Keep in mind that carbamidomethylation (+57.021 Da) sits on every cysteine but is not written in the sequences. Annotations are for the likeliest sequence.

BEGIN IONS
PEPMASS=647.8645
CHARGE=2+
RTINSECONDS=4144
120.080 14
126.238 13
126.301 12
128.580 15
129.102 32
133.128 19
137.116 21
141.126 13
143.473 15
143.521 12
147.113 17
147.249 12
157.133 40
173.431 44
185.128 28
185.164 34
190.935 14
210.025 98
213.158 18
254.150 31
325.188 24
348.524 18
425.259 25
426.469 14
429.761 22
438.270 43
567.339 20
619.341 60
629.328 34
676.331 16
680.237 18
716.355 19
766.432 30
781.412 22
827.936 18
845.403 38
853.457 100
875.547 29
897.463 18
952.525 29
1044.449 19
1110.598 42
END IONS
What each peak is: 425.259 y(4), 567.339 y(6) +AA, 766.432 y(8) +AQ, 853.457 y(9) +S, 952.525 y(10) +V, 1110.598 y(12) +SA, 185.128 b(2) +AL, 137.116 y(1)-H2O, 254.150 b(3)-H2O, 325.188 b(4)-H2O, 781.412 b(9)-H2O, 157.133 a(2)
Assignment: ALSAVSAQAAAAQK[Label:13C(6)15N(2)]
ID confidence: probable, 90%
Chemical formula: C48[13C]6H95N15[15N]2O19; Calculated monoisotopic mass: 1293.7132 Da; Mass error: +1.0 ppm; Intensity explained: 36%; Protein: Transcription initiation factor TFIID subunit 4 (TAF4, O00268); Location: 804-817; Measured neutral mass: 1293.714 Da; Stretches of unproven order: A1-L2, S3-A4, A7-Q8, A11-K14

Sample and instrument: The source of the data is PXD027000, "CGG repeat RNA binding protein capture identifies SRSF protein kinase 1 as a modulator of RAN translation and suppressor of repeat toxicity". The sample comes from Homo sapiens. The sample: strain: HEK293T; material: cells; extract: FLAG pull-down of PP7-tagged RNA. Digested with trypsin. Spectra from Orbitrap Fusion, fragmentation method HCD.